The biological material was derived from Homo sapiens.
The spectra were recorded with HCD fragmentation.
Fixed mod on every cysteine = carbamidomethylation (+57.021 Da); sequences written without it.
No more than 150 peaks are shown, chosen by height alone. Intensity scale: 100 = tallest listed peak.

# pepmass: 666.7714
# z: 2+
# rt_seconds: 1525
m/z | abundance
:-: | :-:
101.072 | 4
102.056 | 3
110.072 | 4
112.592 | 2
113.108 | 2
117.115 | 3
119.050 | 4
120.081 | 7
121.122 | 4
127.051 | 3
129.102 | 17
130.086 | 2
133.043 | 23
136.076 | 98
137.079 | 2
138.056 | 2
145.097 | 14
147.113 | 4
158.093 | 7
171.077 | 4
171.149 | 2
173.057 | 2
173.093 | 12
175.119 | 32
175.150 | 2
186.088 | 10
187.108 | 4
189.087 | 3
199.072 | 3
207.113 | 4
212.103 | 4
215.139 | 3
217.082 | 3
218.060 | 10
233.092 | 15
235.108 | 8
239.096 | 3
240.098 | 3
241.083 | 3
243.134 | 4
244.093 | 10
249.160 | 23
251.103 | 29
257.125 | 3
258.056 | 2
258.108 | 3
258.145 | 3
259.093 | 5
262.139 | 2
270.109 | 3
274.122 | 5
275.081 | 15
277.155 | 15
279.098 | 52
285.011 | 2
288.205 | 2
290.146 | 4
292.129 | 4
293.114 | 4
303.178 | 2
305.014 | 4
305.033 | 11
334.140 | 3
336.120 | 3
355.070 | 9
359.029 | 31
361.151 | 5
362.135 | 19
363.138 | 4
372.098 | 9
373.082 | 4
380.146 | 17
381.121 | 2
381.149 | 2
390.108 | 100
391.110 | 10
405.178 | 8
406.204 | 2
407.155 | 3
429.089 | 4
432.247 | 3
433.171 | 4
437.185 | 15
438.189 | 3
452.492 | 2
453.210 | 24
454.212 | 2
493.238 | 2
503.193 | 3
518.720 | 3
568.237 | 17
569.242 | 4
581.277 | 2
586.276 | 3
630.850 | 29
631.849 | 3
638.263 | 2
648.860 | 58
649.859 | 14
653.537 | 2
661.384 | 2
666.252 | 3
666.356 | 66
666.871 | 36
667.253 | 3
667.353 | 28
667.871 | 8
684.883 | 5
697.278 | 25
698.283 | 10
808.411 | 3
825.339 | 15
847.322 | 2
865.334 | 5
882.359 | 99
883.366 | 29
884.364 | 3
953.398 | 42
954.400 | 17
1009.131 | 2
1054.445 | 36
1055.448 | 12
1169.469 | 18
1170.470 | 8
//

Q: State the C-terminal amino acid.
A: R (arginine).

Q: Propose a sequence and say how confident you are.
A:
1. YDTAGQEDYDR	0.99

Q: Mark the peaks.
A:
- 175.119: y1+ +R
- 290.146: y2+ +D
- 453.210: y3+ +Y
- 568.237: y4+ +D
- 697.278: y5+ +E
- 825.339: y6+ +Q
- 882.359: y7+ +G
- 953.398: y8+ +A
- 1054.445: y9+ +T
- 1169.469: y10+ +D
- 279.098: b2+ +YD
- 380.146: b3+ +T
- 158.093: y1-NH3+
- 865.334: y7-NH3+
- 518.720: y9-H2O++
- 362.135: b3-H2O+
- 433.171: b4-H2O+
- 251.103: a2+
- 145.097: int(TA-CO)
- 173.093: int(TA)
- 186.088: int(GQ)
- 189.087: int(DT-CO)
- 199.072: int(DT-H2O)
- 217.082: int(DT)
- 240.098: int(QE-H2O)
- 257.125: int(AGQ)
- 258.108: int(QE)
- 101.072: imm Q
- 102.056: imm E
- 136.076: imm Y
- 137.079: imm Y isotope
- 363.138: b3-H2O+ isotope
- 381.149: b3+ isotope
- 454.212: y3+ isotope
- 569.242: y4+ isotope
- 698.283: y5+ isotope
- 883.366: y7+ isotope
- 884.364: y7+ 2nd isotope
- 954.400: y8+ isotope
- 1055.448: y9+ isotope
- 1170.470: y10+ isotope

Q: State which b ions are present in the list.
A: b2 and b3.